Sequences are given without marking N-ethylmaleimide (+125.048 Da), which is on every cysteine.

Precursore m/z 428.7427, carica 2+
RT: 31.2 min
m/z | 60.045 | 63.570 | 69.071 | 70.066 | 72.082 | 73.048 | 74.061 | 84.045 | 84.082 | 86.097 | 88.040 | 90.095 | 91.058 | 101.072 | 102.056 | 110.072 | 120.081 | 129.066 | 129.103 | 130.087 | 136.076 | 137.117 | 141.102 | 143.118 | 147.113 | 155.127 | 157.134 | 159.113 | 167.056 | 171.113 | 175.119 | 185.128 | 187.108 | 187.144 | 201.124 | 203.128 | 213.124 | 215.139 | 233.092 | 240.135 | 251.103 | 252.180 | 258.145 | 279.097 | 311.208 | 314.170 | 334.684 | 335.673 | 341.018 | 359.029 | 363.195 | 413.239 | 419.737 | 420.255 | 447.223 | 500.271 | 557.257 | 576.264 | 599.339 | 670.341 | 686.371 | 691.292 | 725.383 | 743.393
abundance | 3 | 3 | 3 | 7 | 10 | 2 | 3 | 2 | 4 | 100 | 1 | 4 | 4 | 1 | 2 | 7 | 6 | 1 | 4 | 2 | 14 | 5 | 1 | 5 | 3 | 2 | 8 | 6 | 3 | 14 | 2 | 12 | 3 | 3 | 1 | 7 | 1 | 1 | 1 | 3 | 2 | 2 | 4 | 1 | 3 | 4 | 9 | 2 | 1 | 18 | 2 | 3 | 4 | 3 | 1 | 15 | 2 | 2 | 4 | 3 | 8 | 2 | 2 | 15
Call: IGSVSVER[Label:13C(6)15N(4)]
How sure: confident
PTMs: a heavy SILAC label on R8; Molecular formula: C29[13C]6H63N7[15N]4O13; Precursor mass error: +2.2 ppm; Matched intensity: 61%; Bonds covered: 7 of 7; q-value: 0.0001; Residues the ladder does not order: none
Peak identities: {"y1": 185.128, "y2": 314.170, "y3": 413.239, "y4": 500.271, "y5": 599.339, "y6": 686.371, "y7": 743.393, "b2": 171.113, "b3": 258.145, "y6-18^2+": 334.684, "y7-18": 725.383, "y7-18^2+": 363.195, "b3-18": 240.135, "a2": 143.118, "parent-18^2+": 419.737, "internal-SV-28": 159.113, "internal-SV": 187.108, "imm(S)": 60.045, "imm(V)": 72.082, "imm(E-18)": 84.045, "imm(L/I)": 86.097, "imm(E)": 102.056}

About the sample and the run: The sample under study is from Drosophila melanogaster. Cleavage enzyme: trypsin. The spectra come from Q Exactive Plus, and fragmentation was by HCD.